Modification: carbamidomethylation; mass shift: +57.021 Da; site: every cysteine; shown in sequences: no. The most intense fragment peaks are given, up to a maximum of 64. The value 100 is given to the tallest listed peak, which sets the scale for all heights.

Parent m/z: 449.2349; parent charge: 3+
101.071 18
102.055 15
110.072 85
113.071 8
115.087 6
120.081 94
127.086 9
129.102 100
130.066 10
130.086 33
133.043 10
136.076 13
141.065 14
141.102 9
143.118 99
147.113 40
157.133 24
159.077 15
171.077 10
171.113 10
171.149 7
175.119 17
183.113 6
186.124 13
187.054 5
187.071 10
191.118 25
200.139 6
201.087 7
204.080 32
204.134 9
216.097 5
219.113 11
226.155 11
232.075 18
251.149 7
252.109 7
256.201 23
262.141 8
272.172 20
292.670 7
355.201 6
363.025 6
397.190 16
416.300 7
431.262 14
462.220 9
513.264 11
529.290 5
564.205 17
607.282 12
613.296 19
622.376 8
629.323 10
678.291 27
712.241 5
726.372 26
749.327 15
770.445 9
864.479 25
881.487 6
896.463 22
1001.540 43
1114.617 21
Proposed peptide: CALHNQPPRPR (near certain, 99%)
Mods: only the fixed ones; Molecular formula: C56H92N22O15S; Share of listed intensity explained: 25%; Source protein: Ubiquitin-like modifier-activating enzyme 1 (Uba1, Q02053); Protein positions: 340-350
Explained peaks: [(175.119, "y_1"), (272.172, "y_2"), (622.376, "y_5"), (864.479, "y_7"), (1001.540, "y_8"), (1114.617, "y_9"), (232.075, "b_2"), (133.043, "a_1"), (204.080, "a_2"), (101.071, "imm(Q)"), (110.072, "imm(H)")]

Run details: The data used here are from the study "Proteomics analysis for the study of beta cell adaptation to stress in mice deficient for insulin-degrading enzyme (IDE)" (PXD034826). Species sampled: Mus musculus. Proteolysis was carried out with trypsin. Mass spectrometer used: timsTOF. Fragment m/z values are singly charged equivalents where a charge could be assigned, and as recorded otherwise.